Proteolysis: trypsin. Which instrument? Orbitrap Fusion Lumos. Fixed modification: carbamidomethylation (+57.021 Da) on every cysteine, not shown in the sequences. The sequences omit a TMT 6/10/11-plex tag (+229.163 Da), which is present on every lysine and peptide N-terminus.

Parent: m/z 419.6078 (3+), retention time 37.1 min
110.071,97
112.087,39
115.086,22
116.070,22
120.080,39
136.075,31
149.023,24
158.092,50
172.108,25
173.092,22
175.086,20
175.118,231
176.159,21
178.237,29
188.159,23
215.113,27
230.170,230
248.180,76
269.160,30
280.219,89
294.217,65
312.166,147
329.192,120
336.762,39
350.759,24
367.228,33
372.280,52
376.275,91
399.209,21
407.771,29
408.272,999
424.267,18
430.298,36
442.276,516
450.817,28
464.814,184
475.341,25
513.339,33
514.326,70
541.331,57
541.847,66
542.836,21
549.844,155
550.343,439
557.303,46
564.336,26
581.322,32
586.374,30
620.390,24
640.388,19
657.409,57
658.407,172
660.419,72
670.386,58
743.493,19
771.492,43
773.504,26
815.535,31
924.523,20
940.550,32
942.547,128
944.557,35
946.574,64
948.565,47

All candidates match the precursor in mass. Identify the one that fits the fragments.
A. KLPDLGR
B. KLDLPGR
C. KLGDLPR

Best fit: B

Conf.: very strong
Ions assigned: [(408.272, "b3++"), (442.276, "y4"), (175.118, "y1"), (230.170, "tag ion"), (464.814, "b4++"), (312.166, "y3-NH3"), (329.192, "y3"), (541.847, "b6++"), (294.217, "b1++"), (670.386, "y6"), (158.092, "y1-NH3"), (557.303, "y5"), (112.087, "imm. R-NH3"), (513.339, "b5++"), (815.535, "b3"), (215.113, "y2-NH3"), (350.759, "b2++"), (424.267, "y4-H2O")]